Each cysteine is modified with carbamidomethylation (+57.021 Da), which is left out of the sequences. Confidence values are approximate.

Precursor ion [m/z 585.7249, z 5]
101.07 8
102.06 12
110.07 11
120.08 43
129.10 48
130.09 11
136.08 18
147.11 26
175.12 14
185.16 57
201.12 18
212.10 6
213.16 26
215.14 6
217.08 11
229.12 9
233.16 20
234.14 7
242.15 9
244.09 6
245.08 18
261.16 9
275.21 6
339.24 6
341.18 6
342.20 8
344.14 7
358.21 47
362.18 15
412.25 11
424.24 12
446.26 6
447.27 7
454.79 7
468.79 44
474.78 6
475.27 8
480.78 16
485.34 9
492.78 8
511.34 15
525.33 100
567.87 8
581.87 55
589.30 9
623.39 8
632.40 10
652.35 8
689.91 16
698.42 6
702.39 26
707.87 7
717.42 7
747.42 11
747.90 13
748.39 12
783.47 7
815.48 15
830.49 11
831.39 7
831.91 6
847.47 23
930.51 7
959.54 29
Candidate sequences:
  TRRPNVVLLLTDDQDEVLGGM[Oxidation]TPLKK (confidence 99%)
PTMs: oxidation on M21 | Molecular formula: C126H218N36O41S | Error: +2.7 ppm | Bonds covered: 13 of 25 | Protein: N-acetylglucosamine-6-sulfatase (GNS, P15586) | Position in protein: 44-69 | Organism: Homo sapiens | Precursor neutral mass: 2923.588 Da | Stretches of unproven order: T1-V7, D15-V17, G19-T22, P23-L24
What each peak is:
101.07 8 imm(Q)
102.06 12 imm(E)
110.07 11 n/a
120.08 43 n/a
129.10 48 y1-H2O
130.09 11 y1-NH3
136.08 18 n/a
147.11 26 y1
175.12 14 n/a
185.16 57 int. VL-CO
201.12 18 int. EV-CO
212.10 6 int. PN
213.16 26 int. VL
215.14 6 int. LT
217.08 11 int. TD
229.12 9 int. EV
233.16 20 n/a
234.14 7 n/a
242.15 9 n/a
244.09 6 int. DQ
245.08 18 int. DE
261.16 9 n/a
275.21 6 y2
339.24 6 int. PLK
341.18 6 n/a
342.20 8 int. EVL
344.14 7 int. DEV
358.21 47 y6-H2O++
362.18 15 n/a
412.25 11 b7++
424.24 12 y8++
446.26 6 n/a
447.27 7 n/a
454.79 7 n/a
468.79 44 b8++
474.78 6 n/a
475.27 8 n/a
480.78 16 y9++
485.34 9 y4
492.78 8 n/a
511.34 15 n/a
525.33 100 b9++
567.87 8 n/a
581.87 55 b10++
589.30 9 n/a
623.39 8 b11-H2O++
632.40 10 b11++
652.35 8 y12++
689.91 16 b12++
698.42 6 n/a
702.39 26 n/a
707.87 7 y13-NH3++
717.42 7 n/a
747.42 11 b13++
747.90 13 n/a
748.39 12 n/a
783.47 7 y8-CH4SO
815.48 15 n/a
830.49 11 n/a
831.39 7 n/a
831.91 6 n/a
847.47 23 y8
930.51 7 n/a
959.54 29 n/a

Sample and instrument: Taxon: Homo sapiens. Experimental condition: strain: primary erythroid progenitor (CFU-E) cells; material: whole cell lysate; clinical group: healthy donor; treatment: unstimulated, growth factor deprived; method: label-free LC-MS/MS, Q Exactive. The data were collected using HCD fragmentation.